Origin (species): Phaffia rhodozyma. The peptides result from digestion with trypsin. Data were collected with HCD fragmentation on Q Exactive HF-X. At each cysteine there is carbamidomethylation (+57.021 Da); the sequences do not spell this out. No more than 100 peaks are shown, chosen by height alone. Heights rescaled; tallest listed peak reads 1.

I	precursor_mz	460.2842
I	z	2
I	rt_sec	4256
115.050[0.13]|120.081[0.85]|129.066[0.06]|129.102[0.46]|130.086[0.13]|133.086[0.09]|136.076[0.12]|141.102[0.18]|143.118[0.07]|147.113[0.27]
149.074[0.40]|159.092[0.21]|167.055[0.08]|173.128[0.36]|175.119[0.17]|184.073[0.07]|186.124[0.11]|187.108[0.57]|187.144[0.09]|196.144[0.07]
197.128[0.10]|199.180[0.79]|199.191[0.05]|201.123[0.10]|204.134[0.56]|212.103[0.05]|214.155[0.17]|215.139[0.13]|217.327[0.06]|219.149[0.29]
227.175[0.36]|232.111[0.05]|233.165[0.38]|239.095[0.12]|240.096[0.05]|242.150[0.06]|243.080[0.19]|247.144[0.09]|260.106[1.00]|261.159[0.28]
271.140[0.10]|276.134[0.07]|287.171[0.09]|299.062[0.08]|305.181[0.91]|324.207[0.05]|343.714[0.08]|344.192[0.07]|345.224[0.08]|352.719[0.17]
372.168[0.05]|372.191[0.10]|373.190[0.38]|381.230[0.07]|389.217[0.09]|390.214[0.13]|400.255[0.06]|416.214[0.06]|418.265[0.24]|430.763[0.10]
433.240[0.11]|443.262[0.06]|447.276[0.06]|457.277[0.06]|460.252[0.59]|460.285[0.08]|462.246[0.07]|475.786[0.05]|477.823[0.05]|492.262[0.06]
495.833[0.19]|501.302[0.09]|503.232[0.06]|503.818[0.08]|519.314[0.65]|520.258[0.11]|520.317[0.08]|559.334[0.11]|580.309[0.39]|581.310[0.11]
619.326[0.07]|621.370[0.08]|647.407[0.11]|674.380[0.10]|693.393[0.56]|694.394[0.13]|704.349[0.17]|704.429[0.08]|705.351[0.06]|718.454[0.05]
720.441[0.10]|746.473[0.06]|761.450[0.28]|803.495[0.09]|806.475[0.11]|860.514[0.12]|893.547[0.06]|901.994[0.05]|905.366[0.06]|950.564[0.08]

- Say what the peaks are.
    147.113 y1 +K
  204.134 y2 +G
  305.181 y3 +T
  433.240 y4 +Q
  580.309 y5 +F
  693.393 y6 +I
  806.475 y7 +L
  227.175 b2 +LL
  129.102 y1-H2O
  130.086 y1-NH3
  186.124 y2-H2O
  187.108 y2-NH3
  287.171 y3-H2O
  416.214 y4-NH3
  199.180 a2
  460.285 precursor²⁺
  389.217 IFQ internal
  120.081 imm F
  581.310 y5 iso1
  694.394 y6 iso1

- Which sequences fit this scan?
  * LLIFQTGK [0.99]

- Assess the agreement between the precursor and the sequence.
  By calculation the m/z is 460.2842, which means an error of 0.0 ppm.

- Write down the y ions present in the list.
  y1, y2, y3, y4, y5, y6 and y7.

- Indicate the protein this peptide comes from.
  Uncharacterized protein (A0A0F7SJ24), residues 461 to 468.